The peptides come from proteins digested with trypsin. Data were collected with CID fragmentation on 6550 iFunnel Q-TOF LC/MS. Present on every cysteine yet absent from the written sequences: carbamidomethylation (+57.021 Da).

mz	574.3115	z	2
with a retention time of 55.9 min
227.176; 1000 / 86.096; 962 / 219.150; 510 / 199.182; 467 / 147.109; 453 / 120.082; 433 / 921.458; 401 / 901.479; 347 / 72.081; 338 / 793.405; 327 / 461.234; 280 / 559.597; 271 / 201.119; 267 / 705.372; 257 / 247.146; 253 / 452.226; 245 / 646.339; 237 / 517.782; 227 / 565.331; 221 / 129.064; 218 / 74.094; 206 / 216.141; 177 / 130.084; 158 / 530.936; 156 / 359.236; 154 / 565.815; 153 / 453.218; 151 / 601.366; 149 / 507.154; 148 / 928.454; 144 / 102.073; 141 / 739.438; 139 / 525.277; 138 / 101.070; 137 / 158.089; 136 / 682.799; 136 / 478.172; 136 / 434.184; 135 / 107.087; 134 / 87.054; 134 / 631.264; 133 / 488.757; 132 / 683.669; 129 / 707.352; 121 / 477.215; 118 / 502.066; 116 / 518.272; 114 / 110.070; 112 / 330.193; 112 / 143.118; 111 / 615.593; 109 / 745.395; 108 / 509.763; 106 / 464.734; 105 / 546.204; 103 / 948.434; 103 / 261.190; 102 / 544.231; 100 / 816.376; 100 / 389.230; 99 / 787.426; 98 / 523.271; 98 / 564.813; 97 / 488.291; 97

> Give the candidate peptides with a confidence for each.
1) VFNDAIEALR, probability 0.98

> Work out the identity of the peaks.
359.236 -> y(3) | 488.291 -> y(4) | 601.366 -> y(5) | 787.426 -> y(7) | 901.479 -> y(8) | 247.146 -> b(2) | 219.150 -> a(2) | 72.081 -> Imm-V | 86.096 -> Imm-L/I | 120.082 -> Imm-F

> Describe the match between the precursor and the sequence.
Calculation gives m/z 574.3089, hence an error of +4.5 ppm.

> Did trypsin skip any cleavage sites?
Zero.